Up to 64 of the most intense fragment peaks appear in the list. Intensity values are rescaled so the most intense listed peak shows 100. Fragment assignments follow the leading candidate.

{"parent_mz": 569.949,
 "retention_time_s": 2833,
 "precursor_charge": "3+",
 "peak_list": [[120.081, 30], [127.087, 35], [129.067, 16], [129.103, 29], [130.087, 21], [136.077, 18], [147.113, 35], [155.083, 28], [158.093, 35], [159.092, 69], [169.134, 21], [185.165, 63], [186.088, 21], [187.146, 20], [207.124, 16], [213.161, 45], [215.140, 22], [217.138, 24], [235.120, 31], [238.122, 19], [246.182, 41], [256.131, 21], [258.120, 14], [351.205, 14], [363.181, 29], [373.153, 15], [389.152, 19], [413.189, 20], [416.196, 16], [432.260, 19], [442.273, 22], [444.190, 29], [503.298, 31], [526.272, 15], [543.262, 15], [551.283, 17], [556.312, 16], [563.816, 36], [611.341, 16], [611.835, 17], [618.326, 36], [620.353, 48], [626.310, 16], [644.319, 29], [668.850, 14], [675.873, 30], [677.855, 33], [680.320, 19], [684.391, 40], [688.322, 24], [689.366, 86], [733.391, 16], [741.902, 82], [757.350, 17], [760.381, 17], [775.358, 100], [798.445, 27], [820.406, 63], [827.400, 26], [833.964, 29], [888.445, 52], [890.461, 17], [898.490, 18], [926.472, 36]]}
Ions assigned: 129.067 (b2) | 129.103 (y1-H2O) | 130.087 (y1-NH3) | 147.113 (y1) | 159.092 (immonium W) | 246.182 (y2) | 363.181 (b4) | 373.153 (int DAW) | 389.152 (int MADA) | 413.189 (int PPSM) | 432.260 (y3) | 444.190 (int ADAW) | 503.298 (y4) | 526.272 (int PPSML) | 618.326 (y5) | 626.310 (b7-H2O) | 644.319 (b7) | 689.366 (y6) | 757.350 (b8-H2O) | 775.358 (b8) | 820.406 (y7) | 888.445 (b9)
Candidate peptides: {"GAPHPPSMLMADAWVK": 0.99}
Elemental formula: C77H118N20O20S2
Matched intensity: 42%
Backbone bonds with an ion: 11 of 15
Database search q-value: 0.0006
Neutral mass: 1706.825 Da

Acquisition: Proteins were cut into peptides with trypsin. Method used for fragmentation: HCD.